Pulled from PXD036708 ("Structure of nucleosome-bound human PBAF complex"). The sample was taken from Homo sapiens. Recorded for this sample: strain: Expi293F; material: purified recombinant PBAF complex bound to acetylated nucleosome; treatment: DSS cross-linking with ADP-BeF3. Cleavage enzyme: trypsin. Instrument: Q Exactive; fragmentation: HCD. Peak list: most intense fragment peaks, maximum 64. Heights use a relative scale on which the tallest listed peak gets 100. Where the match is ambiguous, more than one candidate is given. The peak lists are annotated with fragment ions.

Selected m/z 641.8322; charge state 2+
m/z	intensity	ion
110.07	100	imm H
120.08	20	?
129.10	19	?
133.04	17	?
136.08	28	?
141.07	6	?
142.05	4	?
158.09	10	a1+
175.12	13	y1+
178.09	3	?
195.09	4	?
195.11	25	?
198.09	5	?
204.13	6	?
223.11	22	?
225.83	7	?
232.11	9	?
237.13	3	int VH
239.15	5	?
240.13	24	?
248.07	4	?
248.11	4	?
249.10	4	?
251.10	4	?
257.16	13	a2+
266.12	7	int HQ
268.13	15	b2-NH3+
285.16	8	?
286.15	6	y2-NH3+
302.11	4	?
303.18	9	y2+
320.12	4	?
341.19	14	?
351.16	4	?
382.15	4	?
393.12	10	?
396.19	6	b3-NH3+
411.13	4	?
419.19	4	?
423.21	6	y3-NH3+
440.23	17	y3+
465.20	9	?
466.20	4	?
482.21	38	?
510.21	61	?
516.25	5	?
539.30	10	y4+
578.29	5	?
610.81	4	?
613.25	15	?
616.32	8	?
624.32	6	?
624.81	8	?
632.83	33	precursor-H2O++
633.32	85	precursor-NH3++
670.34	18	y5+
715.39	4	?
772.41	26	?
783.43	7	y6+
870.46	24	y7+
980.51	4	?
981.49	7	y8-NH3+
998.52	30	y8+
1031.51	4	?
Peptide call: (+57.02)-QVQSLMVHQR
How sure: 0.50
Not ruled out: something else, probability 0.50
Precursor neutral mass: 1281.650 Da